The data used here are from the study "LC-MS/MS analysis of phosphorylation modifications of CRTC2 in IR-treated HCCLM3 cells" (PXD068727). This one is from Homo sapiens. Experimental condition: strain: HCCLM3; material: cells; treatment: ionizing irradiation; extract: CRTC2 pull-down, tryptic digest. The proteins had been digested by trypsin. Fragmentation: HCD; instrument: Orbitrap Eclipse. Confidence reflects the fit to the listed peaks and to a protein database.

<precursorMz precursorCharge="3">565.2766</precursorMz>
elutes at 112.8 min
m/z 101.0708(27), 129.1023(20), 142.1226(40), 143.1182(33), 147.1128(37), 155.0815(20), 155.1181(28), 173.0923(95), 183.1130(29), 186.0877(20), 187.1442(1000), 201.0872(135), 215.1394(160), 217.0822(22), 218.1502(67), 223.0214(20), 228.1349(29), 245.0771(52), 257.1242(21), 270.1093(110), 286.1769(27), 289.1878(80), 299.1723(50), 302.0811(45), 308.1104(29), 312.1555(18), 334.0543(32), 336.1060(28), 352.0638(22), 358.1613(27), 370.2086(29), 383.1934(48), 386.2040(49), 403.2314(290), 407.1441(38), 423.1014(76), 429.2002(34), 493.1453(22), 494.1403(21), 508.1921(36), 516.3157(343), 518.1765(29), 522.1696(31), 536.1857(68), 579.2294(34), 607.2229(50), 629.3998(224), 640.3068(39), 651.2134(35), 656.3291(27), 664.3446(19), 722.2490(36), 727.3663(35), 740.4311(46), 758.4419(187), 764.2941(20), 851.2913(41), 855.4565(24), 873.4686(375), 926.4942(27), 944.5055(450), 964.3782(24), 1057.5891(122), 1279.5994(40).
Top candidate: TIAEC[Cysteinyl]LADELINAAK, 90%
Molecular formula: C70H120N18O26S2; Precursor mass error: +1.0 ppm; Explained intensity: 84%; Bond coverage: 13 of 14; Source protein: Small ribosomal subunit protein uS7 (RPS5, P46782); Species: Homo sapiens; Measured neutral mass: 1692.808 Da
Fragment matches: 129.1023 -> y1-H2O, 147.1128 -> y1, 173.0923 -> internal-AE-CO, 186.0877 -> internal-NA, 187.1442 -> a2, 201.0872 -> internal-AE, 215.1394 -> b2, 217.0822 -> internal-DE-CO, 218.1502 -> y2, 228.1349 -> internal-IN, 245.0771 -> internal-DE, 257.1242 -> internal-NAA, 286.1769 -> b3, 289.1878 -> y3, 299.1723 -> internal-INA, 308.1104 -> internal-C[Cysteinyl]L-CO, 334.0543 -> internal-EC[Cysteinyl]-H2O, 336.1060 -> internal-C[Cysteinyl]L, 352.0638 -> internal-EC[Cysteinyl], 358.1613 -> internal-DEL, 370.2086 -> internal-INAA, 386.2040 -> y4-NH3, 403.2314 -> y4, 407.1441 -> internal-C[Cysteinyl]LA, 423.1014 -> internal-AEC[Cysteinyl], 429.2002 -> internal-LADE, 516.3157 -> y5, 522.1696 -> internal-C[Cysteinyl]LAD, 536.1857 -> internal-IAEC[Cysteinyl], 629.3998 -> y6, 640.3068 -> y11^2, 740.4311 -> y7-H2O, 758.4419 -> y7, 855.4565 -> y8-H2O, 873.4686 -> y8, 926.4942 -> y9-H2O, 944.5055 -> y9, 1057.5891 -> y10, 1279.5994 -> y11